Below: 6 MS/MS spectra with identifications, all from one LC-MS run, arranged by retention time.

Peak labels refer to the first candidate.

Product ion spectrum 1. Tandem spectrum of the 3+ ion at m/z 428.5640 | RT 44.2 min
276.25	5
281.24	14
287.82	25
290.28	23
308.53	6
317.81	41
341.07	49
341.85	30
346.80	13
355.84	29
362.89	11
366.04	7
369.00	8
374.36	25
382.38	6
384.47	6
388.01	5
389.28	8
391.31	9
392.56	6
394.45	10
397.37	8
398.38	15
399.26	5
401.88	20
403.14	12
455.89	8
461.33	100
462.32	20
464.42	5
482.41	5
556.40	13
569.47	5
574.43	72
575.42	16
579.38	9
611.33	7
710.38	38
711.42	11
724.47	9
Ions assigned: 461.33 (y4) | 574.43 (y5) | 710.38 (b7) | 355.84 (b7^2) | 374.36 (y3) | 287.82 (y5^2) | 290.28 (b6^2 or b3-H2O) | 401.88 (y7^2) | 462.32 (y4 isotope) | 575.42 (y5 isotope) | 281.24 (b6-H2O^2) | 556.40 (y5-H2O) | 346.80 (b7-H2O^2) | 711.42 (b7 isotope) | 579.38 (b6) | 455.89 (b9^2) | 482.41 (b5) | 569.47 (b11^2)
Match: VAHSSPMLSLNK
Certainty: 0.99
Taxon: Mesomycoplasma hyopneumoniae

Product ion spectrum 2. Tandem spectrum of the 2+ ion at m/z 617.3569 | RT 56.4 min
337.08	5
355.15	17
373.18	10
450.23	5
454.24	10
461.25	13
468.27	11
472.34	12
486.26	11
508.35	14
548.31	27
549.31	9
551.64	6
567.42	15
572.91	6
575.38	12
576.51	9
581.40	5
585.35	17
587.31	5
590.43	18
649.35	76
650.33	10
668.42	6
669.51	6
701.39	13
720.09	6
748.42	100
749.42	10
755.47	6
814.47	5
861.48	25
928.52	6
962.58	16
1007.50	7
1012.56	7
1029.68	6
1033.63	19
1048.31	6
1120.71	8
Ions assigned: 748.42 (y8) | 649.35 (y7) | 548.31 (y6) | 861.48 (y9) | 1033.63 (y11) | 585.35 (b6) | 355.15 (b4-H2O) | 962.58 (y10) | 567.42 (b6-H2O) | 508.35 (y11-H2O^2) | 461.25 (y5) | 486.26 (b5) | 468.27 (b5-H2O) | 373.18 (b4) | 749.42 (y8 isotope) | 650.33 (y7 isotope) | 549.31 (y6 isotope) | 1120.71 (y12) | 1012.56 (b11-H2O) | 668.42 (b7-H2O) | 755.47 (b8-H2O)
Match: ISATLVTSGSIGK
Certainty: 0.99
Taxon: Mesomycoplasma hyopneumoniae

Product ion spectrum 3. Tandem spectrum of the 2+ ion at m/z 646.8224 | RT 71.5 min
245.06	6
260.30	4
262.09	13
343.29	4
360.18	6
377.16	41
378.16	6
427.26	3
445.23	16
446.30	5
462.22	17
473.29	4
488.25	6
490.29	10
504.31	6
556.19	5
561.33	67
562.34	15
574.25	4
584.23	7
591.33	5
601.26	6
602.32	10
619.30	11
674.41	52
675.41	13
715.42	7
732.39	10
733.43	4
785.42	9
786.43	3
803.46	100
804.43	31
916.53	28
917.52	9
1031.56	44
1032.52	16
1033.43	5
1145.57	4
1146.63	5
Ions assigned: 803.46 (y7) | 561.33 (y5) | 674.41 (y6) | 1031.56 (y9) | 377.16 (b3) | 804.43 (y7 isotope) | 916.53 (y8) | 462.22 (a4) | 1032.52 (y9 isotope) | 562.34 (y5 isotope) | 262.09 (b2) | 675.41 (y6 isotope) | 619.30 (b5) | 732.39 (b6) | 602.32 (b5-NH3) | 490.29 (b4) | 917.52 (y8 isotope) | 785.42 (y7-H2O) | 715.42 (b6-NH3) | 601.26 (b5-H2O) | 360.18 (b3-NH3) | 504.31 (y4) | 378.16 (b3 isotope) | 245.06 (b2-NH3) | 1146.63 (b10) | 591.33 (a5) | 1033.43 (b9) | 473.29 (b4-NH3) | 1145.57 (y10) | 260.30 (y2) | 733.43 (b6 isotope)
Match: FNDIEIGDELK
Certainty: 0.99
Taxon: Mesomycoplasma hyopneumoniae

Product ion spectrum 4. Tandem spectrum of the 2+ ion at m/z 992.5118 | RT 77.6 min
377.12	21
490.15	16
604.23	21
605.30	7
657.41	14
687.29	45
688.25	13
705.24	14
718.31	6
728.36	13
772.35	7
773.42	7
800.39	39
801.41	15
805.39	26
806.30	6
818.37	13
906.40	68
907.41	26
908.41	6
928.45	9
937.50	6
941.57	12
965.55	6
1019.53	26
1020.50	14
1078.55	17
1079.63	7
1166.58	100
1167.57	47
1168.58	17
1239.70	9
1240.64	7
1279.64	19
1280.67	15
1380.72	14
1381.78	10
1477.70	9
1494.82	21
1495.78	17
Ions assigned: 1166.58 (y10) | 906.40 (y8) | 1167.57 (y10 isotope) | 687.29 (b6-H2O) | 800.39 (b7-H2O) | 1019.53 (y9) | 805.39 (y7) | 907.41 (y8 isotope) | 1494.82 (y13) | 377.12 (b3) | 604.23 (b5 or y5) | 1279.64 (y11) | 1495.78 (y13 isotope) | 1078.55 (b9) | 490.15 (b4) | 1280.67 (y11 isotope) | 1020.50 (y9 isotope) | 1380.72 (y12) | 705.24 (b6) | 818.37 (b7) | 1381.78 (y12 isotope) | 1477.70 (y13-NH3) | 1079.63 (b9 isotope) | 806.30 (y7 isotope) | 718.31 (y6) | 965.55 (b8)
Match: [-17.0265]-QHQINTIFITSNTNLEK
Certainty: 0.99
Taxon: Mesomycoplasma hyopneumoniae

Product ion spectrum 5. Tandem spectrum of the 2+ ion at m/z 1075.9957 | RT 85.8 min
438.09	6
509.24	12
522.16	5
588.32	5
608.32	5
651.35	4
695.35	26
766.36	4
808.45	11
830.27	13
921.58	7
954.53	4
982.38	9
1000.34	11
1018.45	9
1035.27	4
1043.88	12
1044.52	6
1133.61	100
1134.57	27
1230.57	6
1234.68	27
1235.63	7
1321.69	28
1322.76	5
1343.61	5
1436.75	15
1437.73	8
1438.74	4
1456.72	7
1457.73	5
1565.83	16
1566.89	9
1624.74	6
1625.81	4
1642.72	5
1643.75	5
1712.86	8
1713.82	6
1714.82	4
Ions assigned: 1133.61 (y10) | 1321.69 (y12) | 1234.68 (y11) | 1134.57 (y10 isotope) | 695.35 (y6) | 1565.83 (y14) | 1436.75 (y13) | 830.27 (b7) | 509.24 (y4) | 808.45 (y7) | 1000.34 (b9-H2O) | 1566.89 (y14 isotope) | 1018.45 (b9) | 1437.73 (y13 isotope) | 1712.86 (y15) | 921.58 (y8) | 1235.63 (y11 isotope) | 1456.72 (b13) | 1713.82 (b16) | 1230.57 (b11) | 1624.74 (b15-H2O) | 1643.75 (b15 isotope) | 608.32 (y5) | 1322.76 (y12 isotope) | 1457.73 (b13 isotope) | 1343.61 (b12) | 1642.72 (b15) | 1625.81 (b15-H2O isotope) | 1714.82 (b16 isotope)
Match: FGYAM[+15.9949]EDSTPDLLSVAYQK
Certainty: 0.90
Taxon: Mesomycoplasma hyopneumoniae

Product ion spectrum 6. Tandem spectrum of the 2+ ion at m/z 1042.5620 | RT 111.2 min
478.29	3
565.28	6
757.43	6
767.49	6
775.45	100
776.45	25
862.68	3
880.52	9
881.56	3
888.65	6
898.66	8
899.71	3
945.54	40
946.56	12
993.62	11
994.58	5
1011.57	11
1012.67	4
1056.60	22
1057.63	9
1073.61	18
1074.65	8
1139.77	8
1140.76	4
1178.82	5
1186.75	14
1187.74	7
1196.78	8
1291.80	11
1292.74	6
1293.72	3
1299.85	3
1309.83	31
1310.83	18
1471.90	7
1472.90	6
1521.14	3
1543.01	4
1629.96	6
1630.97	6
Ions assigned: 775.45 (y7) | 945.54 (y9) | 1309.83 (b13) | 776.45 (y7 isotope) | 1056.60 (y10-NH3) | 1310.83 (b13 isotope) | 1073.61 (y10) | 1186.75 (y11) | 946.56 (y9 isotope) | 993.62 (b10-H2O) | 1291.80 (b13-H2O) | 1011.57 (b10) | 880.52 (b9-H2O) | 1057.63 (y10-NH3 isotope) | 1139.77 (b11) | 1196.78 (b12) | 898.66 (b9) | 1074.65 (y10 isotope) | 1187.74 (y11 isotope) | 1471.90 (y14) | 565.28 (y5) | 888.65 (y8) | 767.49 (b8-H2O) | 1629.96 (y16) | 1630.97 (y16 isotope) | 1472.90 (y14 isotope) | 994.58 (b10-H2O isotope) | 1178.82 (b12-H2O) | 1140.76 (b11 isotope) | 1543.01 (y15) | 1012.67 (b10 isotope) | 478.29 (y4) | 899.71 (b9 isotope) | 1299.85 (y12)
Match: DLLLSAGDLIQGLPLSDTDK
Certainty: 0.99
Taxon: Mesomycoplasma hyopneumoniae

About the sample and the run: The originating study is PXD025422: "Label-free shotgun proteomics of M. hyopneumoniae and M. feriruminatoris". Species listed for the study: Mesomycoplasma hyopneumoniae 232 and Mycoplasma feriruminatoris. Digested with trypsin. Instrument used: LTQ Orbitrap Velos. Fragmentation used: CID. Low-resolution MS/MS; allow 0.5 m/z on fragment masses.